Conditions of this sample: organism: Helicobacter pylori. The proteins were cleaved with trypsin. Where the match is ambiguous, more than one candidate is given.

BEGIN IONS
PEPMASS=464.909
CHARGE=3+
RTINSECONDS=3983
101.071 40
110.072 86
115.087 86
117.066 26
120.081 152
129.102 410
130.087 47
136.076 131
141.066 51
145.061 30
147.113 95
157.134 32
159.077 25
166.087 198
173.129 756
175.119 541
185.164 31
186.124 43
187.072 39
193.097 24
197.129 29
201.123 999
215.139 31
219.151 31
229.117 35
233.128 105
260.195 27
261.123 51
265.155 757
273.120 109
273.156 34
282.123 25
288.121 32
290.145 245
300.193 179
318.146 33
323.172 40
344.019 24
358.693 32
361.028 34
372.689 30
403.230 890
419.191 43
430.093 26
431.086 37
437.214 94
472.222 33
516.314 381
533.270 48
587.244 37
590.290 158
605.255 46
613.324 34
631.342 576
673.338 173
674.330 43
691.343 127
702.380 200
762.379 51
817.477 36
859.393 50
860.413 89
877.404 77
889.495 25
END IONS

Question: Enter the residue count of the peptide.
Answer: 13 residues in total.

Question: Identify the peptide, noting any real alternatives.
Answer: SGKPYGTADILDR
Confidence: very high, 99%
Runners-up: none close

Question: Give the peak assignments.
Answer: 175.119 y1, 290.145 y2, 403.230 y3, 516.314 y4, 631.342 y5, 702.380 y6, 145.061 b2, 273.156 b3, 533.270 b5, 590.290 b6, 691.343 b7, 762.379 b8, 877.404 b9, 273.120 y2-NH3, 613.324 y5-H2O, 673.338 b7-H2O, 372.689 b8-H2O(2+), 859.393 b9-H2O, 117.066 a2, 141.066 internal GT-H2O, 159.077 internal GT, 186.124 internal GK, 187.072 internal AD, 201.123 internal DI-CO, 229.117 internal DI, 233.128 internal PY-CO, 261.123 internal PY, 288.121 internal TAD, 318.146 internal PYG, 419.191 internal PYGT, 605.255 internal PYGTAD, 136.076 imm(Y)

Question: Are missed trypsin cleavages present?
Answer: None.